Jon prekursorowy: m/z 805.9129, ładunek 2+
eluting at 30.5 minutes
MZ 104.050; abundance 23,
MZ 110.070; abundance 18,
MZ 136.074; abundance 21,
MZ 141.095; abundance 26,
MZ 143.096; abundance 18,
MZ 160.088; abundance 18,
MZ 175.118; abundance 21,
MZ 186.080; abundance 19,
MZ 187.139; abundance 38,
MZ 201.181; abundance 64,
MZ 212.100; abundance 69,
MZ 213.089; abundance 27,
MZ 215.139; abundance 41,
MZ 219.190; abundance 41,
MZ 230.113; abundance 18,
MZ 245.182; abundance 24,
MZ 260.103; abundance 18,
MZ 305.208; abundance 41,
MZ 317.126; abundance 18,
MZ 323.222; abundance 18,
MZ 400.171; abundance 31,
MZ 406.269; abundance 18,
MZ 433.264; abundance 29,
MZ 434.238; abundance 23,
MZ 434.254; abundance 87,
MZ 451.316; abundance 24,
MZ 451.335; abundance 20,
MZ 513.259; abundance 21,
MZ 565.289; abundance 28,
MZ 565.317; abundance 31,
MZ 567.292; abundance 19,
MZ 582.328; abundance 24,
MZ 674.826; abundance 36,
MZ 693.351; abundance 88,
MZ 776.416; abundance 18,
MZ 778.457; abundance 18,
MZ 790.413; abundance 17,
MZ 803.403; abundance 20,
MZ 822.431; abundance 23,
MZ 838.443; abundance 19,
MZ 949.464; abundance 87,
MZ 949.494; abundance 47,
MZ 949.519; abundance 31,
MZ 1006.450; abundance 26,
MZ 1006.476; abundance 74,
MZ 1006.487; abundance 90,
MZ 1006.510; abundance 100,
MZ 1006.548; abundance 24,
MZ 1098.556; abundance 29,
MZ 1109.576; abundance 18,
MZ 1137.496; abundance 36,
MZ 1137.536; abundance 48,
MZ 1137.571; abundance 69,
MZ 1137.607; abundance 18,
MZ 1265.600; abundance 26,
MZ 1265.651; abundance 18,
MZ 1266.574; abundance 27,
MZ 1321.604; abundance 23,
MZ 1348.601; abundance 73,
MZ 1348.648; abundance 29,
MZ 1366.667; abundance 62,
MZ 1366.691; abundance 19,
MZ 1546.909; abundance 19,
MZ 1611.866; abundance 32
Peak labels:
* 245.182 = y2
* 790.413 = y7
* 434.254 = b1
* 565.289 = b2
* 693.351 = b3
* 949.464 = b5
* 1006.487 = b6
* 1137.536 = b7
* 1265.600 = b8
* 803.403 = b4-H2O
* 1348.648 = b9-H2O
* 317.126 = int QGM
* 104.050 = Imm-M
Best hit: [+304.2054]-EMQQQGMQTLI [confident]
Molecular formula: C60[13C]7H115N18[15N]O22S2
Monoisotopic mass: 1609.8111 Da
Mass error: +0.1 ppm
Share of listed intensity explained: 27%
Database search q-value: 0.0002
Source protein: Tim44-like domain-containing protein (Ahy_A06g027762, A0A445CPP9)
Position in protein: 468-478
Organism: Arachis hypogaea
Stretches of unproven order: none

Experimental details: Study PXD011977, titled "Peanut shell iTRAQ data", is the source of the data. Source species: Arachis hypogaea. Sample details: run type: fraction series; material: shell; extract: high-pH reversed-phase peptide fraction; itraq channels: mixed treatment conditions. Enzyme: trypsin. These spectra were measured on TripleTOF 5600.